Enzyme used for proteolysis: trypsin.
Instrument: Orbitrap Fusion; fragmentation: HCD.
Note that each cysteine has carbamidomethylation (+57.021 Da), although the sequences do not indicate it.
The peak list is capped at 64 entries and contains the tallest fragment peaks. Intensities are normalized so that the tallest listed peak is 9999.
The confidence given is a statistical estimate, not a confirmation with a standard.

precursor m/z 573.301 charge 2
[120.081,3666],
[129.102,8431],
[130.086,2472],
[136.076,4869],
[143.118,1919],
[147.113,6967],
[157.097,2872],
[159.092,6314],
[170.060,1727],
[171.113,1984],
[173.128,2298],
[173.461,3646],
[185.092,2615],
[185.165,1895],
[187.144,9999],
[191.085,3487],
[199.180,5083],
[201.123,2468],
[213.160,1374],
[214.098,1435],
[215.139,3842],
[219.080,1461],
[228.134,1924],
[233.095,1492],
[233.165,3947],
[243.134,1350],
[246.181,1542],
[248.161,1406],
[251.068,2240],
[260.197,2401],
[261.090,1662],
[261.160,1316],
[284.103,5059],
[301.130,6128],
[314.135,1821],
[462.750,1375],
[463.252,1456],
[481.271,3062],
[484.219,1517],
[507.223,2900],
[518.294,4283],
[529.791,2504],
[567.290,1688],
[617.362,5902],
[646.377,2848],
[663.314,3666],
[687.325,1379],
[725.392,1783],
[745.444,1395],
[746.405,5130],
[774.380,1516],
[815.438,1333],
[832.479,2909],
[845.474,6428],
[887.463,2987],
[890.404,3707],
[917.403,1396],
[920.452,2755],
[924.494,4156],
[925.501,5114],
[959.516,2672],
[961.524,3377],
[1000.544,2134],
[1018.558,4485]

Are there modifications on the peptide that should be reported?
No, none.

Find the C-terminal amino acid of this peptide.
K, that is, lysine.

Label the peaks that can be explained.
- y1 +K, 147.113
- y2 +V, 246.181
- y6, 518.294
- y7 +V, 617.362
- y8 +E, 746.405
- y9 +V, 845.474
- y10 +N, 959.516
- b2 +WN, 301.130
- y1-H2O, 129.102
- y1-NH3, 130.086
- b2-NH3, 284.103
- W immonium, 159.092

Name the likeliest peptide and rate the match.
WNVEVGGASVK 0.99
Likely also present: KGPFADASLLK (2+, m/z 573.83): y2 260.197, y6 646.377, b8 774.380, b9 887.463, b10 1000.544, y10 1018.558